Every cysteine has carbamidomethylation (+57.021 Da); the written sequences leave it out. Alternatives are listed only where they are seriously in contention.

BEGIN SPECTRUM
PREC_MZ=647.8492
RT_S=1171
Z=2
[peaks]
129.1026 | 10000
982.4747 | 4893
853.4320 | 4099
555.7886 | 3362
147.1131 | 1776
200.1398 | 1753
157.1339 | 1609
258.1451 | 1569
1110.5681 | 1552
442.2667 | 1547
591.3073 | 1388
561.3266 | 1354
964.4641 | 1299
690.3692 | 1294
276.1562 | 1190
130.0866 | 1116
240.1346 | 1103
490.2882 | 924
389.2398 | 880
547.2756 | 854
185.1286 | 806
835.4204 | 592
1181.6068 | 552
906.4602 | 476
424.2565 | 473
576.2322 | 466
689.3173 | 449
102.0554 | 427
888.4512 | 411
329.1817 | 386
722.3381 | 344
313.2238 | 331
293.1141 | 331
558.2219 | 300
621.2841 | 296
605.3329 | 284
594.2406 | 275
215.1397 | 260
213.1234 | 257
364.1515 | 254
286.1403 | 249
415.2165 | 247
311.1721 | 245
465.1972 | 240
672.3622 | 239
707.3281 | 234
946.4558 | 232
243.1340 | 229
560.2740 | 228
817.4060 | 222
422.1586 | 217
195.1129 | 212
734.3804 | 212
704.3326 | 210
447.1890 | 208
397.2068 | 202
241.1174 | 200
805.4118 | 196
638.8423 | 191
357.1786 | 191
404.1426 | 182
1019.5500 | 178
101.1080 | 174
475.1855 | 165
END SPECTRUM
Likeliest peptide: LAKEYEATLEK
Estimated confidence: 0.99
Formula: C58H95N13O20
Calculated monoisotopic mass: 1293.6816 Da
Intensity explained: 89%
Bond coverage: 10 of 10
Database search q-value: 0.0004
Measured neutral mass: 1293.684 Da
Order taken from the database: none
Peak assignments:
101.11	imm(K)
102.06	imm(E)
129.10	y1-H2O
130.09	y1-NH3
147.11	y1
157.13	a2
185.13	b2
200.14	internal-AK
215.14	internal-TL
243.13	internal-LE
258.15	y2-H2O
276.16	y2
293.11	internal-EY
311.17	internal-AKE-H2O
313.22	b3
329.18	internal-AKE
364.15	internal-YEA
389.24	y3
415.22	internal-EATL
422.16	internal-EYE
424.26	b4-H2O
442.27	b4
465.20	internal-YEAT
490.29	y4
547.28	y9-NH3 2+
555.79	y9 2+
561.33	y5
591.31	y10 2+
605.33	b5
638.84	precursor-H2O 2+
672.36	y6-H2O
690.37	y6
734.38	b6
805.41	b7
835.42	y7-H2O
853.43	y7
888.45	b8-H2O
906.46	b8
964.46	y8-H2O
982.47	y8
1019.55	b9
1110.57	y9
1181.61	y10

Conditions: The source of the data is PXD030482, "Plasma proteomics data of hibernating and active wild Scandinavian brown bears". The sample was prepared from Ursus arctos arctos. The sample: material: blood plasma (EDTA); extract: 50K MWCO filter permeate. The peptides come from proteins digested with trypsin. For these measurements the instrument was Q Exactive HF and fragmentation was done by HCD.